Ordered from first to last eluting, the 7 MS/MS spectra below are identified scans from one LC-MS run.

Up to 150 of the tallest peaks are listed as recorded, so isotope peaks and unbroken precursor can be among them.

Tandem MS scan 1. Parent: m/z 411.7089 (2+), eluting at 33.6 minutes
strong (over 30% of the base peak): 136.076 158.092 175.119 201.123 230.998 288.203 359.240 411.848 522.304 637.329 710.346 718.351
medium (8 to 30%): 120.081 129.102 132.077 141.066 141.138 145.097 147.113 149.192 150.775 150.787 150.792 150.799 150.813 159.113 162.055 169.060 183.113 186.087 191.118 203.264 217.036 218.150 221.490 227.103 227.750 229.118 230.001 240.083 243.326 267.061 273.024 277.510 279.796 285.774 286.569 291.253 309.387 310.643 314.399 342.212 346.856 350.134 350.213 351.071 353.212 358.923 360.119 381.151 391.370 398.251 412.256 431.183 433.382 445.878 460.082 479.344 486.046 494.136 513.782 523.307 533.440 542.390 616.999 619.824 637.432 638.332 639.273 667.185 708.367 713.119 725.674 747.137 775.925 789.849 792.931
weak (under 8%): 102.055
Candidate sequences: {"NADYALR": 0.99}
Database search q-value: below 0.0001; Neutral mass: 821.403 Da
Annotation: imm(Y) (136.08), a2 (158.09), b2-NH3 (169.06), y1 (175.12), b2 (186.09), y2 (288.20), y3-NH3 (342.21), int(ADY) (350.13), y3 (359.24), y4 (522.30), y4 iso1 (523.31), y5 (637.33), y5 iso1 (638.33), y6 (708.37)

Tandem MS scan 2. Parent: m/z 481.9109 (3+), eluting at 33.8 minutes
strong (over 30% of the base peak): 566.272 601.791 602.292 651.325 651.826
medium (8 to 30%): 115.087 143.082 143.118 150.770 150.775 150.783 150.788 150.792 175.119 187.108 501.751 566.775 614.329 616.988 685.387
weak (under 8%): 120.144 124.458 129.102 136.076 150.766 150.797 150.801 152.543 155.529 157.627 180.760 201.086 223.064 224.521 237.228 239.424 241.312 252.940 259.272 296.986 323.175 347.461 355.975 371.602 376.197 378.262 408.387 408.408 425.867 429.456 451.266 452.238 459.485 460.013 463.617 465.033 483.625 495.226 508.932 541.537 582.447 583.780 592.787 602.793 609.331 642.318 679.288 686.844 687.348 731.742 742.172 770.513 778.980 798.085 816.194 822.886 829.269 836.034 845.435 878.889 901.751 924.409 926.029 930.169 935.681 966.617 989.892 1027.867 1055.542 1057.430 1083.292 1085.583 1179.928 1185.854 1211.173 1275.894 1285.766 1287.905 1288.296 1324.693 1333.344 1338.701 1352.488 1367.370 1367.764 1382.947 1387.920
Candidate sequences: {"AAVAEEVEANRER": 0.99}
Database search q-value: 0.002; Neutral mass: 1442.711 Da
Annotation: a2 (115.09), b2 (143.08), y1 (175.12), y5²⁺ (323.18), y8²⁺ (501.75), y9²⁺ (566.27), y9²⁺ iso1 (566.78), y10-H2O²⁺ (592.79), y10²⁺ (601.79), y10²⁺ iso1 (602.29), y10²⁺ iso2 (602.79), y11-H2O²⁺ (642.32), y11²⁺ (651.33), y11²⁺ iso1 (651.83), y12²⁺ (686.84), y12²⁺ iso1 (687.35)

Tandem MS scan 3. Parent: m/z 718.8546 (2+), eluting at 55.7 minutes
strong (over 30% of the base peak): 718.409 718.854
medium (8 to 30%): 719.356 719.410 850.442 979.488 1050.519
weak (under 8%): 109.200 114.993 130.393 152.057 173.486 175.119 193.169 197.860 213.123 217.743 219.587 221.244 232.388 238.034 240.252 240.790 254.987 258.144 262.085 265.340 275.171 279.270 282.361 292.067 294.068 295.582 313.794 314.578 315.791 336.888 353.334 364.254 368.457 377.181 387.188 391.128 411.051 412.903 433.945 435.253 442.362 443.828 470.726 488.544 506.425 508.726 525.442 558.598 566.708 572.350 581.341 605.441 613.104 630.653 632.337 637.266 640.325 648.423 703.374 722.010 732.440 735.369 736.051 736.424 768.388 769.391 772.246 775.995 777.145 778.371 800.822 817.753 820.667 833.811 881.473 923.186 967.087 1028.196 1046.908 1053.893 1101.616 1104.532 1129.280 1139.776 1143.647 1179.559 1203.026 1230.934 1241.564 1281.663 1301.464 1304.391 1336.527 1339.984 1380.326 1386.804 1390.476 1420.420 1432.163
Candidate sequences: {"SAVEAEFAEAEKR": 0.90}
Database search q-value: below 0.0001; Neutral mass: 1435.695 Da
Annotation: y1 (175.12), b3 (258.14), b4 (387.19), y5 (632.34), y6 (703.37), parent²⁺ (718.85), parent²⁺ iso1 (719.36), y7 (850.44), y8 (979.49), y9 (1050.52), y10 (1179.56)

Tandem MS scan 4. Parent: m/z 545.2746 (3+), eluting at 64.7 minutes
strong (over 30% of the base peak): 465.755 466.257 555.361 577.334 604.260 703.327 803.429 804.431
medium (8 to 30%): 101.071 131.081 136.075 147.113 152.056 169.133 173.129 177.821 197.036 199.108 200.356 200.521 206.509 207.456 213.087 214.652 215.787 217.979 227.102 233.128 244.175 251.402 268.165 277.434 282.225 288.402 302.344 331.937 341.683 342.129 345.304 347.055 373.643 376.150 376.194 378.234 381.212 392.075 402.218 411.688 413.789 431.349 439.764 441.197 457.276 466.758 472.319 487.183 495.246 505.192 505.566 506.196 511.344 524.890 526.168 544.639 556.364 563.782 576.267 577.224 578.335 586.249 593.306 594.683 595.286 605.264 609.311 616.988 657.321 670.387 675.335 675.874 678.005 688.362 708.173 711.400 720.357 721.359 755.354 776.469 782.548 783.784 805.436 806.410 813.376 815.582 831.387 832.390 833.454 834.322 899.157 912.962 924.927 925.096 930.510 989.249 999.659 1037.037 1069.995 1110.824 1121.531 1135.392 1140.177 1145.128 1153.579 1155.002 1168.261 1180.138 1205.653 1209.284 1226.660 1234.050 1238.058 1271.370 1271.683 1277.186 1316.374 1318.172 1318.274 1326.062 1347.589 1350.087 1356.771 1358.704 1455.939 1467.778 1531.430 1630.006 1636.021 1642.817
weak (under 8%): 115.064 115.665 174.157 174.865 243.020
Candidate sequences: {"VPDEYVQPEPVAYK": 0.99}
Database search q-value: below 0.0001; Neutral mass: 1632.802 Da
Annotation: imm(Q) (101.07), imm(Y) (136.08), y1 (147.11), a2 (169.13), int(PVA) (268.17), int(PDE) (342.13), y3 (381.21), y7²⁺ (402.22), b4 (441.20), int(PDEY) (505.19), int(PDEY) iso1 (506.20), a5 (576.27), y5 (577.33), y5 iso1 (578.34), b5-H2O (586.25), b5 (604.26), b5 iso1 (605.26), int(PEPVAY) (657.32), a6 (675.34), y6-H2O (688.36), b6 (703.33), y7 (803.43), y7 iso1 (804.43), y7 iso2 (805.44), b7-H2O (813.38), b7 (831.39), b7 iso1 (832.39)

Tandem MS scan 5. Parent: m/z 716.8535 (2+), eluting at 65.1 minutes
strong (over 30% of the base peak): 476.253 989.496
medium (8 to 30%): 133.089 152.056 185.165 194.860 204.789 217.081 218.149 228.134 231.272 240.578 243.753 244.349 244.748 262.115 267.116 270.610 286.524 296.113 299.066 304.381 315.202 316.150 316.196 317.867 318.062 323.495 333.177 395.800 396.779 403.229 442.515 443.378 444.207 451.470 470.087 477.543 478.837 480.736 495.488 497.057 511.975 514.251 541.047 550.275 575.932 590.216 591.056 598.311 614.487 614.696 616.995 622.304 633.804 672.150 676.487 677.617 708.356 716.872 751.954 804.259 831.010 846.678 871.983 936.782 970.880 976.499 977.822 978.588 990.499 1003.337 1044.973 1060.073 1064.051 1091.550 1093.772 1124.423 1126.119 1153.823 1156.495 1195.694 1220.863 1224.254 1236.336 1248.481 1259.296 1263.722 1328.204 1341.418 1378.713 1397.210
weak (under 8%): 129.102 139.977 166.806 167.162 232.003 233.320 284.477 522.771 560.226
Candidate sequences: {"TDVQPSLTDPMTK": 0.90}
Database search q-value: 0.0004; Neutral mass: 1431.692 Da
Annotation: y1-H2O (129.10), b2 (217.08), b3 (316.15), b4 (444.21), y4 (476.25), y10-H2O²⁺ (550.28), y9 (989.50), y9 iso1 (990.50)

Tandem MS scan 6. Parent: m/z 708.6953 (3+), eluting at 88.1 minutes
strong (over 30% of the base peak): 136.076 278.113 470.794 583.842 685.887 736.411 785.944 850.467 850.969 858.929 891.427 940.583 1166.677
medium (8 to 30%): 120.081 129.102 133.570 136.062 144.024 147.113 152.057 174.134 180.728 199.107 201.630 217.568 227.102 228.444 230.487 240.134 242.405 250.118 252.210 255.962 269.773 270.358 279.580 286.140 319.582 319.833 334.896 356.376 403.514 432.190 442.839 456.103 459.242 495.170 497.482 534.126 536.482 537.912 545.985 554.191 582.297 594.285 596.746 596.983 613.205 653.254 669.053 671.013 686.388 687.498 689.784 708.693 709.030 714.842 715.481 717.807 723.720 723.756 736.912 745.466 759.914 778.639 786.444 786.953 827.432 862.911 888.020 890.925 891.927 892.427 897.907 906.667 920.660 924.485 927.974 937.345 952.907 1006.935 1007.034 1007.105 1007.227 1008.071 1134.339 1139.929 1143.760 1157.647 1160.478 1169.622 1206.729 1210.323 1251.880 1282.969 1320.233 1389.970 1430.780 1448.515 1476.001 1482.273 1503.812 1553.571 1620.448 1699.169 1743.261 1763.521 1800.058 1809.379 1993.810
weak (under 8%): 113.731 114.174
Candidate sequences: {"GGYM[+15.9949]EVTGFPEPVKDQILK": 0.90}
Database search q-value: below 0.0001; Neutral mass: 2123.064 Da
Annotation: imm(F) (120.08), y1-H2O (129.10), imm(Y) (136.08), y1 (147.11), a3 (250.12), b3 (278.11), y8²⁺ (470.79), b5 (554.19), y10²⁺ (583.84), b6 (653.25), y12²⁺ (685.89), y12²⁺ iso1 (686.39), parent³⁺ (708.69), parent³⁺ iso1 (709.03), y13²⁺ (736.41), y13²⁺ iso1 (736.91), y14²⁺ (785.94), y14²⁺ iso1 (786.44), y14²⁺ iso2 (786.95), y15²⁺ (850.47), y15²⁺ iso1 (850.97), y8 (940.58), y10 (1166.68)

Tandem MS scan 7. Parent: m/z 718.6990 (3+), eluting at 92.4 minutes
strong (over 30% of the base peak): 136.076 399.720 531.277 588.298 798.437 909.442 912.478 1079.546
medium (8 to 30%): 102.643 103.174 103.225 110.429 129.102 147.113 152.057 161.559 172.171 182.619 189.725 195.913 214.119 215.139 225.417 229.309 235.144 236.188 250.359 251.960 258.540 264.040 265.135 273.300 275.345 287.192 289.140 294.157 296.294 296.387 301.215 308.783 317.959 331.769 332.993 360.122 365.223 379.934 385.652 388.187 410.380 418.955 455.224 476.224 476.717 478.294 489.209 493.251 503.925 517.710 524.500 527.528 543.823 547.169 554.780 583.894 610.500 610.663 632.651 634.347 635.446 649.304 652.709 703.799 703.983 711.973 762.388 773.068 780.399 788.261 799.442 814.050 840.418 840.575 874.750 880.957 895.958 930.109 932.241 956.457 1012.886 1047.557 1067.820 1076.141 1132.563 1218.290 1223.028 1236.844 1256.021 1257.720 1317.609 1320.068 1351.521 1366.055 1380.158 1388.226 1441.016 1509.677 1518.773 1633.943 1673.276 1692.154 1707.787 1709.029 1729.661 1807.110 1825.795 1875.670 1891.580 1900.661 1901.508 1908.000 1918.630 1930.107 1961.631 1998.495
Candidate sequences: {"NHGALSSLELGYNPLGPEGTK": 0.99}
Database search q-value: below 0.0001; Neutral mass: 2153.075 Da
Annotation: y1-H2O (129.10), imm(Y) (136.08), y1 (147.11), y8²⁺ (399.72), b9²⁺ (455.22), b5-NH3 (476.22), b5 (493.25), y5 (531.28), y6 (588.30), b7-H2O (649.30), b8-H2O (762.39), b8 (780.40), y8 (798.44), y8 iso1 (799.44), b9 (909.44), y9 (912.48), b11 (1079.55), y11 (1132.56)

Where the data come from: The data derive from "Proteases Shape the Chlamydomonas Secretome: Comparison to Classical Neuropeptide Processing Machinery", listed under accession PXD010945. Organism: Chlamydomonas reinhardtii. Recorded for this sample: material: soluble secretome of mating gametes; extract: SDS-PAGE gel slice, tryptic digest. The protease here was trypsin. Source instrument: Orbitrap Fusion.